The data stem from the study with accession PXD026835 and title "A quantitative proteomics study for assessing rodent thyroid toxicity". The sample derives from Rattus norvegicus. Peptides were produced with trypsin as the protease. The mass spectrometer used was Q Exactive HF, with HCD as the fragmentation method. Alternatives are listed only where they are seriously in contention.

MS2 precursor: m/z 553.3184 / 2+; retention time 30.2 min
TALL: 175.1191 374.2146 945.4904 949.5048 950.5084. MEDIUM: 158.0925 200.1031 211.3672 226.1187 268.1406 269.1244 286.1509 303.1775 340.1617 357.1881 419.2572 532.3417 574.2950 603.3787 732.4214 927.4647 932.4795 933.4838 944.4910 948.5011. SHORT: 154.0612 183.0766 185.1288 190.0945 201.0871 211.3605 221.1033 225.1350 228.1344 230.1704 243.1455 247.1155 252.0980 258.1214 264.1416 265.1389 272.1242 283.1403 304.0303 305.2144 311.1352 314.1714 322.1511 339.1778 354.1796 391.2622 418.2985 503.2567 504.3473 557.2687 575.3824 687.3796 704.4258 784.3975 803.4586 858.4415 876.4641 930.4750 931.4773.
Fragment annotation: 175.1191 y1 +R, 303.1775 y2 +Q, 374.2146 y3 +A, 503.2567 y4 +E, 574.2950 y5 +A, 687.3796 y6 +L, 419.2572 b1 +[TMTpro]-N, 532.3417 b2 +L, 603.3787 b3 +A, 732.4214 b4 +E, 803.4586 b5 +A, 158.0925 y1-NH3, 286.1509 y2-NH3, 357.1881 y3-NH3, 557.2687 y5-NH3, 391.2622 a1, 504.3473 a2, 575.3824 a3, 704.4258 a4, 183.0766 internal AE-H2O, 185.1288 internal LA, 200.1031 internal AQ, 201.0871 internal AE, 272.1242 internal AEA, 314.1714 internal LAE, 305.2144 tag ion
Suggested sequence: [TMTpro]-NLAEAQR
Est. probability: 0.99
Calculated mass: 1104.6212 Da | Cleavages seen: 6 of 6 | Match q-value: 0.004 | Source protein: Electrogenic aspartate/glutamate antiporter SLC25A13, mitochondrial (Slc25a13, F1LZW6) | Taxon: Rattus norvegicus | Observed mass: 1104.622 Da | Peptide ends: one end was not made by the enzyme | Residues the ladder does not order: none